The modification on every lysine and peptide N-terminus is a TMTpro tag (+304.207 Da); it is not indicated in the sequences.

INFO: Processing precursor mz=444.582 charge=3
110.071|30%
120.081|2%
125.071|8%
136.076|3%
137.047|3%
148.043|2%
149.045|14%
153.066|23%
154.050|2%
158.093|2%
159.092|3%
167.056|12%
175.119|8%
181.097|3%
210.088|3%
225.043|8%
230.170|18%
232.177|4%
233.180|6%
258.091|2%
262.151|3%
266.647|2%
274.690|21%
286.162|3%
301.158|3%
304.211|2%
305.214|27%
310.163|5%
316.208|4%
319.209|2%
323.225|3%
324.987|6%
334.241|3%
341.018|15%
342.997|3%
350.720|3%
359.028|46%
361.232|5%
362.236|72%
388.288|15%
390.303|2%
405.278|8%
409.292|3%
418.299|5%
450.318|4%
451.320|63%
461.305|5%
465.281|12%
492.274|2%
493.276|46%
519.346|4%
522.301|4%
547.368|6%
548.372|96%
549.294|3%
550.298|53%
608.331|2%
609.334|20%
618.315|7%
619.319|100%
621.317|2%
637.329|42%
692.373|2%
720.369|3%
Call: GMGSM[Oxidation]PK 99%
Explained intensity: 63% | Cleavages seen: 6 of 6 | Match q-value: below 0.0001 | Species: Homo sapiens | Order not shown by the fragments: none
Fragment ions: 274.690 y(2)++, 305.214 tag ion, 334.241 a(1), 362.236 b(1), 451.320 y(1), 465.281 a(2), 493.276 b(2), 522.301 a(3), 548.372 y(2), 550.298 b(3), 609.334 a(4), 619.319 b(4)-H2O, 637.329 b(4), 720.369 b(5)-CH4SO

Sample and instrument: Sample species: Homo sapiens. Conditions of this sample: strain: LNCaP; material: nuclear lysate. Proteolytic enzyme: trypsin. Measured on Orbitrap Exploris 480 (HCD).